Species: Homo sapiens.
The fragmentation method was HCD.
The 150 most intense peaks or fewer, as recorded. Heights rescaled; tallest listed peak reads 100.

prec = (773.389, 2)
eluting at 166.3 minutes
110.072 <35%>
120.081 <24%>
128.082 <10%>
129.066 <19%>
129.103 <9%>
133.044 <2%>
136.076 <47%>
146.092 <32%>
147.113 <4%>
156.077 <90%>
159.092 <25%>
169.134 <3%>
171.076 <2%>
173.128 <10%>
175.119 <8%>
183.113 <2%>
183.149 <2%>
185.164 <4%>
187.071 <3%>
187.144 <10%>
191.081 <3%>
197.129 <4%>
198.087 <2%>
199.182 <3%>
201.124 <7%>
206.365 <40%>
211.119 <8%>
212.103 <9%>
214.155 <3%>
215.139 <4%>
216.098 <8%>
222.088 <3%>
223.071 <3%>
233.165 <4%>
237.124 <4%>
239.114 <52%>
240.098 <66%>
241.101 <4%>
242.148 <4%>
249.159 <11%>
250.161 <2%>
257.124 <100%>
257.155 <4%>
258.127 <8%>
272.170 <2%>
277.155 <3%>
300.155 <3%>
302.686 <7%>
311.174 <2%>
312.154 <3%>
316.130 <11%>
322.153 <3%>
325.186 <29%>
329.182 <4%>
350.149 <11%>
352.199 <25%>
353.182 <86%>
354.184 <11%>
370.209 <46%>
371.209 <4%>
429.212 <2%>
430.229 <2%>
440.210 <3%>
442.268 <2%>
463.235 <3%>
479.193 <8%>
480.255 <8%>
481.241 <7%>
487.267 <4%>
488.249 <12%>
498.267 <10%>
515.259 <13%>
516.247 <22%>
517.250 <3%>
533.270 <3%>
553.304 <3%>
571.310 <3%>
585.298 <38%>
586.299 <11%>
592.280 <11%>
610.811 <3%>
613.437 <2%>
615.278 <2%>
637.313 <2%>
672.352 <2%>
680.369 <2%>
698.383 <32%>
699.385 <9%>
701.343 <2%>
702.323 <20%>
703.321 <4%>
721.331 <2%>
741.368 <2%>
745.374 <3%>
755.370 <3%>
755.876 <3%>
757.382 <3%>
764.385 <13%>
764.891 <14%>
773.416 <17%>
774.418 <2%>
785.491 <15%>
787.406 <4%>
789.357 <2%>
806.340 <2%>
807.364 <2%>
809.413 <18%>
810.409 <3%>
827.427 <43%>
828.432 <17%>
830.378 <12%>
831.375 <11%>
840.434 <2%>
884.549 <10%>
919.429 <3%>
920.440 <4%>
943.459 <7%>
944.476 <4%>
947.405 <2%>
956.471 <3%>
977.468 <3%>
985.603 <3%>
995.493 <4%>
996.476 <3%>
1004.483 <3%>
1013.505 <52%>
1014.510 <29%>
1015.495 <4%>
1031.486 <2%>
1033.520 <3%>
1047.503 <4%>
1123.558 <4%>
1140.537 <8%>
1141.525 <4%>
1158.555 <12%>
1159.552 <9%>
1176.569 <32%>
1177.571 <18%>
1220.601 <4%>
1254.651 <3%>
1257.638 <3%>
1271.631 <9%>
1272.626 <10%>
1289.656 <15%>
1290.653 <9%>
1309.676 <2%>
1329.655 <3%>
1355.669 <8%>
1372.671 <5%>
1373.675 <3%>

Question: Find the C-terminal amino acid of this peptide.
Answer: H (histidine).

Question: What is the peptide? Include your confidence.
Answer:
1) QQLYWELSQLTH (0.99)

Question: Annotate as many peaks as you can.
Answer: b2 (257.12); y1 (156.08); b3-NH3 (353.18); b2-NH3 (240.10); b2-H2O (239.11); y8 (1013.51); imm(Y) (136.08); b3 (370.21); y7 (827.43); y5 (585.30); imm(H) (110.07); b9 (1176.57); y6 (698.38); y8 iso1 (1014.51); b3-H2O (352.20); imm(W) (159.09); b4-NH3 (516.25); b5-NH3 (702.32); y7-H2O (809.41); b9 iso1 (1177.57); y7 iso1 (828.43); b10 (1289.66); parent-H2O++ iso1 (764.89); b4-H2O (515.26); parent-H2O++ (764.39); b9-H2O (1158.56); b6-H2O (830.38); internal-LY-CO (249.16); internal-YW (350.15); b3-NH3 iso1 (354.18); internal-WE (316.13); internal-LYWE (592.28); y5 iso1 (586.30); b6-H2O iso1 (831.38); b10-NH3 (1272.63); internal-LS-CO (173.13); internal-LT-CO (187.14); y4 (498.27); b10 iso1 (1290.65); y6 iso1 (699.39); b10-H2O (1271.63); b9-H2O iso1 (1159.55); b2 iso1 (258.13); internal-SQ (216.10); internal-YWE (479.19); y4-H2O (480.26); y4-NH3 (481.24); internal-LS (201.12); b7-H2O (943.46); internal-LT (215.14); b5-NH3 iso1 (703.32); internal-LSQ (329.18); internal-QL (242.15); b2-NH3 iso1 (241.10); y8-H2O (995.49); b3 iso1 (371.21); internal-LT-H2O (197.13); b4-NH3 iso1 (517.25); y8-NH3 (996.48); y7-H2O iso1 (810.41); internal-QL-CO (214.16); internal-LYW (463.24); internal-LY (277.16); b4 (533.27); internal-YW-CO (322.15); b8-NH3 (1031.49); b5-H2O (701.34); internal-SQLT (430.23); internal-LS-H2O (183.11); internal-SQ-H2O (198.09); internal-LY-CO iso1 (250.16); internal-WEL (429.21); internal-LSQL (442.27); internal-LSQ-H2O (311.17); y6-H2O (680.37)

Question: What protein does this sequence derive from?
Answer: Mucin-16 (MUC16, Q8WXI7), residues 13253 to 13264.

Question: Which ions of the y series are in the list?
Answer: y1, y4, y5, y6, y7 and y8.

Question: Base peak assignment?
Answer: You are looking at b2 at m/z 257.124, which corresponds to the first 2 residues (QQ), charge 1+.

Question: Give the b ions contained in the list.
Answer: b2, b3, b4, b9 and b10.